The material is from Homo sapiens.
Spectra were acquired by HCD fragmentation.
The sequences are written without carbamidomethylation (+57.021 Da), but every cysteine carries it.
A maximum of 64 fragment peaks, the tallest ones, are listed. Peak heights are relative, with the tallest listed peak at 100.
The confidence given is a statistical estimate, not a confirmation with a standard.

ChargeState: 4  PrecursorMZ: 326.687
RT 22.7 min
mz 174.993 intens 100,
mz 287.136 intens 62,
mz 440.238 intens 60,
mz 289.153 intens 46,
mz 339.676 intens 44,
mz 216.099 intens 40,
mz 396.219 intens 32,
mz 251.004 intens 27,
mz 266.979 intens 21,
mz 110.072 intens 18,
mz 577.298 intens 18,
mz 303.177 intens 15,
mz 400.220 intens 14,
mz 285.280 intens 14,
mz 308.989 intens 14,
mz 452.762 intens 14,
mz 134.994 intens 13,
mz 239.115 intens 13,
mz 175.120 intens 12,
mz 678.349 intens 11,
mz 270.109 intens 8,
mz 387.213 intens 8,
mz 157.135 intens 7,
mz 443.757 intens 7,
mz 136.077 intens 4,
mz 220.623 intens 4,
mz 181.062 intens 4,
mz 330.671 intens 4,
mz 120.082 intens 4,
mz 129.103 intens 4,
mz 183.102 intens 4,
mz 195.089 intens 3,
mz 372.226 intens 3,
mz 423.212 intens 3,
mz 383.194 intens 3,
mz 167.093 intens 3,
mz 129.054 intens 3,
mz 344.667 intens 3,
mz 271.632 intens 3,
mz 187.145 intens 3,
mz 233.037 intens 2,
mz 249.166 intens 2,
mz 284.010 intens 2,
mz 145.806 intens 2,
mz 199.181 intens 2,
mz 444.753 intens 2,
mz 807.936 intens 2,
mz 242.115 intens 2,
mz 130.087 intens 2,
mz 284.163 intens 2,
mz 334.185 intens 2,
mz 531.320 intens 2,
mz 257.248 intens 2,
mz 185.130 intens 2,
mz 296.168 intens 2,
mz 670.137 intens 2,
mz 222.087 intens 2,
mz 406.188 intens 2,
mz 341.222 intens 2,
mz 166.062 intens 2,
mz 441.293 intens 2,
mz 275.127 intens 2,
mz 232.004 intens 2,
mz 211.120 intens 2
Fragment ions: 110.07 -> immonium H; 157.14 -> AL-CO internal; 175.12 -> y1; 185.13 -> AL internal; 211.12 -> TH-CO internal; 216.10 -> b2; 220.62 -> y3++; 239.12 -> TH internal; 270.11 -> b3-NH3; 275.13 -> HH internal; 287.14 -> b3; 289.15 -> y4++; 303.18 -> y2; 330.67 -> y5-H2O++; 339.68 -> y5++; 372.23 -> a4; 383.19 -> b4-NH3; 387.21 -> y6-H2O++; 396.22 -> y6++; 400.22 -> b4; 423.21 -> y3-NH3; 440.24 -> y3; 443.76 -> y7-H2O++; 452.76 -> y7++; 577.30 -> y4; 678.35 -> y5
Peptide: SQALLLTHHQR, 99%
PTMs: none; Calculated mass: 1302.7157 Da; Explained intensity: 63%; Bond coverage: 9 of 10; Protein: Zinc finger and SCAN domain-containing protein 26 (ZSCAN26, Q16670); Protein positions: 376-386; Taxon: Homo sapiens; Observed mass: 1302.719 Da; Residues the ladder does not order: S1-Q2